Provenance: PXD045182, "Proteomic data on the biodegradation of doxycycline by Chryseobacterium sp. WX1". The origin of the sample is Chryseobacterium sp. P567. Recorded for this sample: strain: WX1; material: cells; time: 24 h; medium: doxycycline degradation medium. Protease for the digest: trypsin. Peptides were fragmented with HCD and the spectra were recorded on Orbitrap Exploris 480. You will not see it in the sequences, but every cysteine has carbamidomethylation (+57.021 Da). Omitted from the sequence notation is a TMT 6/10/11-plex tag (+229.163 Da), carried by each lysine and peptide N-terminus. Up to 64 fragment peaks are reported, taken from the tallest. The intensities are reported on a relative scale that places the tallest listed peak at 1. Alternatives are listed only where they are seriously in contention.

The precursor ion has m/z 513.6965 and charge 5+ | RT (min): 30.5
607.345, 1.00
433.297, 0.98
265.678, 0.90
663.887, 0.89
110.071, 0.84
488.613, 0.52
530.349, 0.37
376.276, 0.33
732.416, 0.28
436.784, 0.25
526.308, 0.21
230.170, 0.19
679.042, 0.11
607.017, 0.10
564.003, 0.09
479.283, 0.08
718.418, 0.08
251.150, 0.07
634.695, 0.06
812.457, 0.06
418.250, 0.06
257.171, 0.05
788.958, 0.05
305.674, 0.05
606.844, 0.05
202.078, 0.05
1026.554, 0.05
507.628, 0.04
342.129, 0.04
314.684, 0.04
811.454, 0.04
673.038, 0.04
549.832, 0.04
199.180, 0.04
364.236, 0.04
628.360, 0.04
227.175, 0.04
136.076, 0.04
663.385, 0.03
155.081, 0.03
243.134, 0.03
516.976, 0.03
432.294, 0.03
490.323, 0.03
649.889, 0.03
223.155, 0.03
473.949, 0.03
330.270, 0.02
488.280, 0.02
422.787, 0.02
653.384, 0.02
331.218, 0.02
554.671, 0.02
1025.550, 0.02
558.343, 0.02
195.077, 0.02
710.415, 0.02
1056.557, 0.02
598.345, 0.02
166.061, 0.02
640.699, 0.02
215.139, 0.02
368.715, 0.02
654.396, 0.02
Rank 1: TSPKPEDIHLLETDPGK
How sure: 65%
Other contenders: TSPKPEDIHLIETDPGK (30%)
Mass alone cannot separate the I and L versions.
Peak labels, assuming the first:
imm(H) 110.071
internal PG 155.081
internal LL-CO 199.180
internal LE-CO 215.139
internal IH-CO 223.155
internal LL 227.175
intact tag 230.170
internal LE 243.134
internal IH 251.150
y(3) 2+ 265.678
b(1) 331.218
internal PED 342.129
internal IHL 364.236
y(1) 376.276
b(2) 418.250
y(2) 433.297
b(4) 2+ 436.784
b(9) 3+ 488.613
b(10) 3+ 526.308
y(3) 530.349
b(6) 2+ 549.832
b(11) 3+ 564.003
b(7)-H2O 2+ 598.345
b(12) 3+ 607.017
b(7) 2+ 607.345
b(13) 3+ 640.699
b(8) 2+ 663.887
b(14) 3+ 679.042
b(9) 2+ 732.416
b(10) 2+ 788.958